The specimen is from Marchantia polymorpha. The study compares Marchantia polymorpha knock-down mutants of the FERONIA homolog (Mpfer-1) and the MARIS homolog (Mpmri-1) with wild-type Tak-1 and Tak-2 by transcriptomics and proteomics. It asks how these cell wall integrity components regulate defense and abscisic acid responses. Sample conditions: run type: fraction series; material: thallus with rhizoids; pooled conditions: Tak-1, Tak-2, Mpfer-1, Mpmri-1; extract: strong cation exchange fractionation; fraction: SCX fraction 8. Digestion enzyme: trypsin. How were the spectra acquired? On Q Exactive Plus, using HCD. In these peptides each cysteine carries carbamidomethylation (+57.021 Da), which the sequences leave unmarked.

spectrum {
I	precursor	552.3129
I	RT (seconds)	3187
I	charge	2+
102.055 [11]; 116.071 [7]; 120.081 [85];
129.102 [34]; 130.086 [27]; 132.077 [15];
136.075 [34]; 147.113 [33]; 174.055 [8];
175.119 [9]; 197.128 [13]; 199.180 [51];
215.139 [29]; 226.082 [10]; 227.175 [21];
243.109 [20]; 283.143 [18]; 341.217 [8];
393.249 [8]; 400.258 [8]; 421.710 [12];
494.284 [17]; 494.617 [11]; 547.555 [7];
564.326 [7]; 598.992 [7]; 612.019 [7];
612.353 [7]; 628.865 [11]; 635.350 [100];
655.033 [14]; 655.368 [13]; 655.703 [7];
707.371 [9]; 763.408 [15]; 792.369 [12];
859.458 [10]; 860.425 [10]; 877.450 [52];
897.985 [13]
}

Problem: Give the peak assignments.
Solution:
imm Y: 136.075
y1+: 175.119
a2+: 199.180
b2+: 227.175
b3+: 341.217
y5+: 635.350
y6+: 763.408
y7-NH3+: 860.425
y7+: 877.450

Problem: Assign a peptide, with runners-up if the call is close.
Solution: LLNQPLYSR
ID confidence: 98%

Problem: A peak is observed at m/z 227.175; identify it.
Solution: That peak, m/z 227.175, is b2+: the first 2 residues (LL), charge 1+.